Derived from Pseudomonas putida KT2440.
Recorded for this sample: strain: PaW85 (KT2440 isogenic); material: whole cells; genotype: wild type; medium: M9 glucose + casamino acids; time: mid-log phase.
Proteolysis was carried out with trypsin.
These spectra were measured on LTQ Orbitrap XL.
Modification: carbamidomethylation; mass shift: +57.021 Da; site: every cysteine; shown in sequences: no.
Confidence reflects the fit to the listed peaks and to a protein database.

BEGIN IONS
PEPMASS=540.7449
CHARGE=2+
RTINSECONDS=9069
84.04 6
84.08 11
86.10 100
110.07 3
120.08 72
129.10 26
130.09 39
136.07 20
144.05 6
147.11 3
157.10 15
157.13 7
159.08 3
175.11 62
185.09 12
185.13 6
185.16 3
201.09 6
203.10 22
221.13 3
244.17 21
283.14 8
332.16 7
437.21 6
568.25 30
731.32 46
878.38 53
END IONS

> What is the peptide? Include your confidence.
TTFYMFDR [0.99]

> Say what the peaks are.
immonium F 120.08, immonium Y 136.07, b2-18 185.09, b2 203.10, b3-18 332.16, y3 437.21, y4 568.25, y5 731.32, y6 878.38